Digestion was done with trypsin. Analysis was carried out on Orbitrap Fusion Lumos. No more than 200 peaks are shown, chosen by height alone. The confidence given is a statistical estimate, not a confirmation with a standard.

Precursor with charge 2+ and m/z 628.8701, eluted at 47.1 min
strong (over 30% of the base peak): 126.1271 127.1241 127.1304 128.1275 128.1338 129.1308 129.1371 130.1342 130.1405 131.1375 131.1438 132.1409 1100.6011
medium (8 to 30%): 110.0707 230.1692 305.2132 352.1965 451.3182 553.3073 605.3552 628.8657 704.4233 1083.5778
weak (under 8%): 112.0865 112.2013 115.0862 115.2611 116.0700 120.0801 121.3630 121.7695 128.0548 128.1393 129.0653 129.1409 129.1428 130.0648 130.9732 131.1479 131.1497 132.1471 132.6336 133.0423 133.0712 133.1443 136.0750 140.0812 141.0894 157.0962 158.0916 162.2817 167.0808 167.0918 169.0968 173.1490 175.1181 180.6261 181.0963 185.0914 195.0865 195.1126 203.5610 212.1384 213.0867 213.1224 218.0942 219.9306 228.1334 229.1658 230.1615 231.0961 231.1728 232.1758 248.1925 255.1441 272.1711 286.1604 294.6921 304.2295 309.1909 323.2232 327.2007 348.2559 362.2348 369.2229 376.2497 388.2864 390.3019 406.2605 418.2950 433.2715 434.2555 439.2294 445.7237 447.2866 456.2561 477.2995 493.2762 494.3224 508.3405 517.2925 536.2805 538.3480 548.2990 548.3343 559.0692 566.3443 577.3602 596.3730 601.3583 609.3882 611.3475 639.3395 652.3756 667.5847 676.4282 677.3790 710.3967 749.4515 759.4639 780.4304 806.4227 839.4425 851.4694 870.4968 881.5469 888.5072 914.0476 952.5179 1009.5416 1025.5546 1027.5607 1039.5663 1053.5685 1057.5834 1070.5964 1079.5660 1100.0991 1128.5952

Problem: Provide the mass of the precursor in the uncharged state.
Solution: Applying (m/z − 1.00728) × 2 yields 1255.726 Da.

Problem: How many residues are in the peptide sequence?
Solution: A total of 9 residues.

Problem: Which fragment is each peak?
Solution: 175.1181 y1+, 272.1711 y2+, 369.2229 y3+, 456.2561 y4+, 553.3073 y5+, 652.3756 y6+, 780.4304 y7+, 851.4694 y8+, 406.2605 b1+, 477.2995 b2+, 605.3552 b3+, 704.4233 b4+, 888.5072 b6+, 158.0916 y1-NH3+, 255.1441 y2-NH3+, 352.1965 y3-NH3+, 439.2294 y4-NH3+, 536.2805 y5-NH3+, 870.4968 b6-H2O+, 577.3602 a3+, 676.4282 a4+, 628.8657 precursor++, 112.0865 immonium R-NH3, 305.2132 tag ion, 126.1271 tag reporter, 127.1241 tag reporter, 127.1304 tag reporter, 128.1275 tag reporter, 128.1338 tag reporter, 128.1393 tag reporter, 129.1308 tag reporter, 129.1371 tag reporter, 129.1409 tag reporter, 129.1428 tag reporter, 130.1342 tag reporter, 130.1405 tag reporter, 131.1375 tag reporter, 131.1438 tag reporter, 131.1479 tag reporter, 131.1497 tag reporter, 132.1409 tag reporter, 132.1471 tag reporter, 133.1443 tag reporter

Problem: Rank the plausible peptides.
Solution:
1. (+304.21)-TAQVPSPPR: very strong, 99%

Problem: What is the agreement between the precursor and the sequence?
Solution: m/z (calc) = 628.8677; error = +3.8 ppm.